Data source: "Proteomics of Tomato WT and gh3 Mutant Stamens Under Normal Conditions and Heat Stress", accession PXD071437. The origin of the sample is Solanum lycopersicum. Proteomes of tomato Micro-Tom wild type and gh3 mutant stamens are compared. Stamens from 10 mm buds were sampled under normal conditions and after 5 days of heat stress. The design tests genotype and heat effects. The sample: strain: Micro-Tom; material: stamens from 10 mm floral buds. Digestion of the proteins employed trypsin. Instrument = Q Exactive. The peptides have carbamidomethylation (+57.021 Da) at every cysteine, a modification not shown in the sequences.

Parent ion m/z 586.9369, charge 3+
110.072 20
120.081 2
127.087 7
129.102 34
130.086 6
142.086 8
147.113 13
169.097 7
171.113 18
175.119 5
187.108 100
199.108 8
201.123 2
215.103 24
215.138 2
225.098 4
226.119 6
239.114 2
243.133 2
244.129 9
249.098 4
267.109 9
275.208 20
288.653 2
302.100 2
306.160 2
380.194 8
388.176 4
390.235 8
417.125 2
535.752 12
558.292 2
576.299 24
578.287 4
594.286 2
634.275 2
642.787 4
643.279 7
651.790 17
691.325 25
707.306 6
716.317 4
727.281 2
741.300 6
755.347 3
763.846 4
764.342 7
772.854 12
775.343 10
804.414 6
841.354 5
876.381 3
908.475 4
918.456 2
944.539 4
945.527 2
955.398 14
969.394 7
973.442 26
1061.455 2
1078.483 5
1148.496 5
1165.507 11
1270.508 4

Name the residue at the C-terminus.
K, that is, lysine.

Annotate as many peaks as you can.
147.113 y1 +K | 275.208 y2 +K | 390.235 y3 +D | 576.299 y5 +GE | 288.653 y5²⁺ | 691.325 y6 +D | 804.414 y7 +L | 918.456 y8 +N | 1078.483 y9 +C | 1165.507 y10 +S | 651.790 y11²⁺ +H | 716.317 y12²⁺ +E | 772.854 y13²⁺ +L | 215.103 b2 +DV | 594.286 b5 +LEH | 841.354 b7 +SC | 955.398 b8 +N | 129.102 y1-H2O | 130.086 y1-NH3 | 558.292 y5-H2O | 1061.455 y9-NH3 | 1148.496 y10-NH3 | 642.787 y11-H2O²⁺ | 643.279 y11-NH3²⁺ | 707.306 y12-H2O²⁺ | 763.846 y13-H2O²⁺ | 764.342 y13-NH3²⁺ | 187.108 a2 | 215.138 internal LE-CO | 225.098 internal HS | 239.114 internal EH-CO | 243.133 internal LE | 244.129 internal DK | 249.098 internal EH-H2O | 267.109 internal EH | 302.100 internal DGE | 380.194 internal LEH | 417.125 internal DGED | 110.072 imm(H)

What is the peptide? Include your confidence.
1. DVLEHSCNLDGEDKK, 0.99

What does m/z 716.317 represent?
m/z 716.317: y12²⁺, the last 12 residues (EHSCNLDGEDKK), charge 2+.

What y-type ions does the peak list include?
y1, y2, y3, y5, y6, y7, y8, y9, y10, y11, y12 and y13.